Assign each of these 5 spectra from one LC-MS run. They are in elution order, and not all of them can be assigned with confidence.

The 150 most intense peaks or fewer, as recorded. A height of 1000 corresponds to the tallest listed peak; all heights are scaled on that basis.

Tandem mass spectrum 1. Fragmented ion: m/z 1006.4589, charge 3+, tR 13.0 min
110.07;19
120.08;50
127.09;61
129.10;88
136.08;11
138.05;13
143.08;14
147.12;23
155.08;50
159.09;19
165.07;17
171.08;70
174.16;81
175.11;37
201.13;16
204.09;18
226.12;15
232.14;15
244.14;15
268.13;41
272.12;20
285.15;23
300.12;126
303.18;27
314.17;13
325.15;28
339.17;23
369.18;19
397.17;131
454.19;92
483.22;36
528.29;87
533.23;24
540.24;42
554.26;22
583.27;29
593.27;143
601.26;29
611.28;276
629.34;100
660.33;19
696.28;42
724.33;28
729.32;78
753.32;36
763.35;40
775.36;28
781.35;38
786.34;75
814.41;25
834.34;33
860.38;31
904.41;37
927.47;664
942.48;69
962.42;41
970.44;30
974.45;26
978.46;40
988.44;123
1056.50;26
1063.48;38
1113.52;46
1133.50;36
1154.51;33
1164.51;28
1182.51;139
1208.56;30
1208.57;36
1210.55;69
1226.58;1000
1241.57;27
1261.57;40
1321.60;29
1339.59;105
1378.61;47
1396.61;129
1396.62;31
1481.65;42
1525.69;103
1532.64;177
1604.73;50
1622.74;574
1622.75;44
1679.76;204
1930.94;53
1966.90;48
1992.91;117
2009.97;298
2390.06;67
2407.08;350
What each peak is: 303.18 y3; 528.29 y6; 629.34 y7; 814.41 y9; 927.47 y10; 1056.50 y11; 1113.52 y12; 1226.58 y13; 1525.69 y16; 763.35 y16^2; 1622.74 y17; 1679.76 y18; 904.41 y19^2; 2407.08 y25; 155.08 b2; 268.13 b3; 325.15 b4; 483.22 b6; 540.24 b7; 611.28 b8; 724.33 b9; 781.35 b10; 1063.48 b13; 1210.55 b14; 1208.57 y13-H2O; 1604.73 y17-H2O; 2390.06 y25-NH3; 593.27 b8-H2O; 988.44 b12-H2O; 1378.61 b16-NH3; 127.09 a2; 226.12 int PQ; 339.17 int PP(ox)GA; 397.17 int PP(ox)GE; 554.26 int P(ox)GQTGP; 120.08 imm(F)
Best candidate: GPP(ox)GASGAP(ox)GPQGFQGPP(ox)GEP(ox)GEP(ox)GQTGPAGAR
P(correct): 75%
Precursor neutral mass: 3016.355 Da

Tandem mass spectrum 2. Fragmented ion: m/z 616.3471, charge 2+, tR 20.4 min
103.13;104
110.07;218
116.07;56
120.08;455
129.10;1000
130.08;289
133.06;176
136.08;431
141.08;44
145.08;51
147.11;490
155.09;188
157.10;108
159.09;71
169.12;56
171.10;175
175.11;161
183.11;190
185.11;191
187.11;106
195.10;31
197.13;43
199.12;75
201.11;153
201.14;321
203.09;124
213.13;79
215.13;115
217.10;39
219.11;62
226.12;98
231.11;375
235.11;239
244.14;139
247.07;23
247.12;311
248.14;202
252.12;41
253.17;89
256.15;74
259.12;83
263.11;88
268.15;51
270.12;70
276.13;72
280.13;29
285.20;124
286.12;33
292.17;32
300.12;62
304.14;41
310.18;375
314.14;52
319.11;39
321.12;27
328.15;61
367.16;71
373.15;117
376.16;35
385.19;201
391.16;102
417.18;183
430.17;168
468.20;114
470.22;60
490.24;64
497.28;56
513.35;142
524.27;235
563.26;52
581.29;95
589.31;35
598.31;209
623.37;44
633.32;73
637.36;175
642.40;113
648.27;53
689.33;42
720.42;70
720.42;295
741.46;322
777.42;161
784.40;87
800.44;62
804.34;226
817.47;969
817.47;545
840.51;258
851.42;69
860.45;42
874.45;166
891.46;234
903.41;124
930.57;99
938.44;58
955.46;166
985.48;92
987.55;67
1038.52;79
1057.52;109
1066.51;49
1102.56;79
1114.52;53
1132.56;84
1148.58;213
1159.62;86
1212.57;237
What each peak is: 147.11 y1; 513.35 y4; 642.40 y5; 741.46 y6; 840.51 y7; 391.16 b3; 490.24 b4; 589.31 b5; 285.20 y2-H2O; 373.15 b3-H2O; 235.11 a2; 120.08 imm(F)
Best candidate: DFQVVEPIRK isolated at M+1
P(correct): 60%
Precursor neutral mass: 1230.680 Da (M+1 peak)

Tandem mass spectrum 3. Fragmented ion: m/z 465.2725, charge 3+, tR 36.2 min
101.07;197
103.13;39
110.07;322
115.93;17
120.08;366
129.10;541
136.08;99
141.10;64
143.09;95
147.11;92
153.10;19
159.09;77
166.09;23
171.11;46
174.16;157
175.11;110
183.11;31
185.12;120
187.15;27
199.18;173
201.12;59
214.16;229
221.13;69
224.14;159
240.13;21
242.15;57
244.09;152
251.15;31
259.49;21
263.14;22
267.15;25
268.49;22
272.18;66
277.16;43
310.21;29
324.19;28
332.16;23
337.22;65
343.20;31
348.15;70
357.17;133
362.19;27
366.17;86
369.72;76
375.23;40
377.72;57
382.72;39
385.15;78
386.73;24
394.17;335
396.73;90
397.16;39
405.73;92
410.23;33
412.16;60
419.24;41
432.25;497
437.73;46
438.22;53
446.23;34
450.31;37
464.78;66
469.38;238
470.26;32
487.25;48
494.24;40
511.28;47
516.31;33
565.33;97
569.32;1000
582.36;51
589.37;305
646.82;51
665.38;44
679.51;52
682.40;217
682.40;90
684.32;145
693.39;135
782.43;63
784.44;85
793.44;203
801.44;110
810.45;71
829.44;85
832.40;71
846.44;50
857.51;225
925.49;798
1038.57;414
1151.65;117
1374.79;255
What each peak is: 375.23 y3; 432.25 y4; 569.32 y5; 682.40 y6; 810.45 y7; 405.73 y7^2; 925.49 y8; 1038.57 y9; 1151.65 y10; 242.15 b2; 793.44 y7-NH3; 396.73 y7-H2O^2; 511.28 y9-NH3^2; 224.14 b2-H2O; 337.22 b3-H2O; 450.31 b4-H2O; 565.33 b5-H2O; 693.39 b6-H2O; 101.07 a1; 214.16 a2; 183.11 int SL-H2O; 201.12 int SL; 244.09 int DQ; 251.15 int LH; 357.17 int IDQ; 470.26 int IIDQ; 494.24 int DQLH; 110.07 imm(H)
Best candidate: QLIIDQLHGSLR isolated at M+1
P(correct): 99%
Chemical formula: C61H105N19O18; Precursor neutral mass: 1392.796 Da (M+1 peak)

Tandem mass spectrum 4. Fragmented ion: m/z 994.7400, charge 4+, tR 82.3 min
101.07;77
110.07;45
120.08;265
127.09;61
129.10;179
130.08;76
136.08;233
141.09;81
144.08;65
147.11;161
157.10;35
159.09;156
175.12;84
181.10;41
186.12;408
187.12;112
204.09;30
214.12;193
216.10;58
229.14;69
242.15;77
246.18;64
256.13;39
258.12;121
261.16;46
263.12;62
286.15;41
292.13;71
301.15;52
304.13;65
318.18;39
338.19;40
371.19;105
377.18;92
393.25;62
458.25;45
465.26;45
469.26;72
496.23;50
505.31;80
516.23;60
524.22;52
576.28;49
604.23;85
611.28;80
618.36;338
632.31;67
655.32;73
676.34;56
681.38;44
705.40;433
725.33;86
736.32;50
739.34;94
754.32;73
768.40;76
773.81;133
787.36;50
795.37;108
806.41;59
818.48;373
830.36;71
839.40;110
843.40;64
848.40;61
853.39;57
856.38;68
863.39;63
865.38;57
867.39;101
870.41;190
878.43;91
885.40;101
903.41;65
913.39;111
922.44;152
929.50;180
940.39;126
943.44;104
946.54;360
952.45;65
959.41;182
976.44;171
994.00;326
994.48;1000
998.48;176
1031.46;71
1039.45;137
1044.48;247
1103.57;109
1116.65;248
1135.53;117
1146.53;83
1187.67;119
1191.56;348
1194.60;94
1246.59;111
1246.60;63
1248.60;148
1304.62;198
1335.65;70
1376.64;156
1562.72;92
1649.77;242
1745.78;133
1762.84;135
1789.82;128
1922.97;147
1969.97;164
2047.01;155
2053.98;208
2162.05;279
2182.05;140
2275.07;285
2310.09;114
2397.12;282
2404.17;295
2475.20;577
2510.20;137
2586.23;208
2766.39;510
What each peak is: 175.12 y1; 795.37 y7; 1376.64 y12; 1649.77 y15; 1762.84 y16; 2053.98 y18; 2182.05 y19; 2310.09 y20; 2397.12 y21; 2510.20 y22; 870.41 b8; 1194.60 b11; 1146.53 y20-H2O^2; 1246.60 y22-H2O^2; 739.34 b7-NH3; 853.39 b8-NH3; 101.07 imm(Q); 110.07 imm(H); 136.08 imm(Y); 159.09 imm(W)
Best candidate: LVGGENWNPNLSALLSQQYQLSSVMAEHLANNYGTR isolated at M+1
P(correct): 75%
Close rivals: LVGGENWNPN(deam)LSALLSQQYQLSSVMAEHLANNYGTR (prob. 10%)
The 1 Da shift has two readings: isotope or deamidation.
Precursor neutral mass: 3974.931 Da (M+1 peak)

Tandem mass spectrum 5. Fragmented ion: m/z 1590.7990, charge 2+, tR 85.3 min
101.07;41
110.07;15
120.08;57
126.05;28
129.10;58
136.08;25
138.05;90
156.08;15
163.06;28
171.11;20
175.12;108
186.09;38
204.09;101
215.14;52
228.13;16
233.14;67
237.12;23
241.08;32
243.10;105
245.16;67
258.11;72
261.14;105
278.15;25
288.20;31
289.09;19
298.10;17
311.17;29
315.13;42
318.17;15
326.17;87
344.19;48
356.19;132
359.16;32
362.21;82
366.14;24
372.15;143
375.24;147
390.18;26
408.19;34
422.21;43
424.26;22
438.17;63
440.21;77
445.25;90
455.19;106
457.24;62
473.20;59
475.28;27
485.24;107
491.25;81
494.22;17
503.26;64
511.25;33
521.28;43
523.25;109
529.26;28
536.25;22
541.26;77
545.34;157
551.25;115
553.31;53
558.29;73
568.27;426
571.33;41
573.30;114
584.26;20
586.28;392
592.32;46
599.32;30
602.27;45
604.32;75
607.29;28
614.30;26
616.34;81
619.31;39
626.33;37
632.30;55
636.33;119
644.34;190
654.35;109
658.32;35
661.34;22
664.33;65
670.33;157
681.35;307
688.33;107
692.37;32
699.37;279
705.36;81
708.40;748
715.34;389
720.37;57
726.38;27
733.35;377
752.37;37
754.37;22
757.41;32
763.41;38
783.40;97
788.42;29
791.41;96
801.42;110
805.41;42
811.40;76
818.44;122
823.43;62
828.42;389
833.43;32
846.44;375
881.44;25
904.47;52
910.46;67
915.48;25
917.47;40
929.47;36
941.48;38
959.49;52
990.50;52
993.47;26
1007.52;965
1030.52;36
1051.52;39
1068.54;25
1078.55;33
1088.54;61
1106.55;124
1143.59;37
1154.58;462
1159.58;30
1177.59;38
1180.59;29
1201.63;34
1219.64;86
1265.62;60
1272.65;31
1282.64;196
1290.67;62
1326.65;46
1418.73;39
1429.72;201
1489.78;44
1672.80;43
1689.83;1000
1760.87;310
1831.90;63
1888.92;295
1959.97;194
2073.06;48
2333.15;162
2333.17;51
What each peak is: 175.12 y1; 288.20 y2; 375.24 y3; 545.34 y5; 708.40 y6; 823.43 y7; 910.46 y8; 1007.52 y9; 1154.58 y10; 1282.64 y11; 1429.72 y12; 1689.83 y14; 1760.87 y15; 1831.90 y16; 1888.92 y17; 1959.97 y18; 2073.06 y19; 2333.17 y21; 171.11 b2; 228.13 b3; 485.24 b5; 586.28 b6; 699.37 b7; 846.44 b8; 1106.55 b10; 1219.64 b11; 1290.67 b12; 1418.73 b14; 1489.78 b15; 990.50 y9-NH3; 1265.62 y11-NH3; 1672.80 y14-NH3; 568.27 b6-H2O; 681.35 b7-H2O; 828.42 b8-H2O; 1088.54 b10-H2O; 1201.63 b11-H2O; 1272.65 b12-H2O; 457.24 a5; 818.44 a8; 258.11 int QE; 315.13 int GQE; 362.21 int TLF; 372.15 int GGQE; 408.19 int FPY; 445.25 int PYLA; 491.25 int ETLF; 536.25 int PYFQ; 573.30 int PYLAGA; 101.07 imm(Q); 120.08 imm(F); 136.08 imm(Y)
Best candidate: IGGQETLFPYLAGAAPYFQFPSDYGISLR isolated at M+2
P(correct): 99%
Chemical formula: C151H216N34O42; Precursor neutral mass: 3179.583 Da (M+2 peak)

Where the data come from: Protease used: trypsin.